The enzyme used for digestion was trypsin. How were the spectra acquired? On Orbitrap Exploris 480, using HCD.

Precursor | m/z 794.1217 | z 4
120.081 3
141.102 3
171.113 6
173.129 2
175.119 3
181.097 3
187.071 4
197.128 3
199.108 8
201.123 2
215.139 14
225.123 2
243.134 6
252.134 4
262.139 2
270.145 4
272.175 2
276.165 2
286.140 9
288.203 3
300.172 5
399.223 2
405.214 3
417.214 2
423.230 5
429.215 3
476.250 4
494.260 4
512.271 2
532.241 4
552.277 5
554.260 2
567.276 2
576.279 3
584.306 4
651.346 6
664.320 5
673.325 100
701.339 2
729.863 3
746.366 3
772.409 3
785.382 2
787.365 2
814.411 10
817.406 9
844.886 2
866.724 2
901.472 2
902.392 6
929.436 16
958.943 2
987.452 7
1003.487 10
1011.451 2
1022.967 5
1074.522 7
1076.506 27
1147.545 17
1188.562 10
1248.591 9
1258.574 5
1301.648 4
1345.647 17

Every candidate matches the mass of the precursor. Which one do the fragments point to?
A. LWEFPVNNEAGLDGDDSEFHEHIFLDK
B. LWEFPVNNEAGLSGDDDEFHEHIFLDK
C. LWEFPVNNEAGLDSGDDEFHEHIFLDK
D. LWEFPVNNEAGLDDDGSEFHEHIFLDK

Selected: D, LWEFPVNNEAGLDDDGSEFHEHIFLDK. b and y ions matched: 14 for A, 12 for B, 13 for C and 16 for D.

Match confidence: firm
Ion assignments:
120.081	immonium F
262.139	y2
272.175	a2
286.140	int(GLD)
300.172	b2
429.215	b3
554.260	int(PVNNE)
576.279	b4
584.306	y9-H2O(2+)
673.325	b5
701.339	y11(2+)
729.863	y12(2+)
772.409	b6
787.365	y13(2+)
844.886	y14(2+)
866.724	y23(3+)
901.472	y7
902.392	y15(2+)
958.943	y16(2+)
987.452	y17(2+)
1022.967	y18(2+)
Likely also present: ELPTAFDYVEFTR [z=2] - y1 175.119, b2 243.134, y2 276.165, b5 512.271, y4 552.277, y5 651.346, y6 814.411, y7 929.436, y8 1076.506, y9 1147.545, y10 1248.591, y11 1345.647